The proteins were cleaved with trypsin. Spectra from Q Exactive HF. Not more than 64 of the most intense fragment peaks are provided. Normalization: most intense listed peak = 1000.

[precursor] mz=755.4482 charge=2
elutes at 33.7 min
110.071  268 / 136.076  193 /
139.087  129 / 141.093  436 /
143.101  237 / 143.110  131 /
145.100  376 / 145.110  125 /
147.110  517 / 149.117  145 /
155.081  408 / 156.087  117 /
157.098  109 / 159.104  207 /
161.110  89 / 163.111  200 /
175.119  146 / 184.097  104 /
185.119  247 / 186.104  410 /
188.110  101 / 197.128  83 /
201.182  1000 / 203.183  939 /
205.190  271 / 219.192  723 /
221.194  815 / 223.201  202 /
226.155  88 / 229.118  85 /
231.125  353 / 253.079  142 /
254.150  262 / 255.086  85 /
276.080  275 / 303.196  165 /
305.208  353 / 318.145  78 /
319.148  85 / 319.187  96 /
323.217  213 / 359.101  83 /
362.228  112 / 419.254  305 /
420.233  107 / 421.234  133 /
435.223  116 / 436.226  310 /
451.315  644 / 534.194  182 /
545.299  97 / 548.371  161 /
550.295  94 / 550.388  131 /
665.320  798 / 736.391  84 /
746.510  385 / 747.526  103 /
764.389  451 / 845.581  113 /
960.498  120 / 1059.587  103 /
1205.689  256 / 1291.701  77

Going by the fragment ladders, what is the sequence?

The precursor appears at m/z 755.4482 with charge 2+; its neutral mass is 1508.882 Da.

The y-ion series, read from the C-terminus, with a start of 19.018 (water plus a proton):
y1 451.315: +432.297 = K(+304.21)
y2 550.388: +99.073 = V
y4 746.510: +196.122 = perhaps P + V (order unknown)
y5 845.581: +99.071 = V
Last y ion to MH+: 664.31 = residues not identified by this step

Beginning at a proton (1.007), read the b ions from the N-terminus:
b1 419.254: +418.247 = N with the terminal +304.21
b2 550.295: +131.041 = M
b3 665.320: +115.025 = D
b4 764.389: +99.069 = V
b6 960.498: +196.109 = perhaps P + V (order unknown)
How far from the last b ion to MH+ minus water? 531.38 = perhaps K(+304.21) + V (order unknown)

These singly charged ions give only part of the sequence: (+304.21)-NMDV(196.109 Da)VK(+304.21).

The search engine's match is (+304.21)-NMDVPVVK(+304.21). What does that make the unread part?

196.109: PV, 196.121 by calculation
Total: 1508.885 Da calculated, 1508.882 Da from the precursor.

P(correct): 0.98
Ion assignments: 419.25 -> b1+ | 451.32 -> y1+ | 550.30 -> b2+ | 550.39 -> y2+ | 665.32 -> b3+ | 736.39 -> a4+ | 746.51 -> y4+ | 764.39 -> b4+ | 845.58 -> y5+ | 960.50 -> b6+ | 1059.59 -> b7+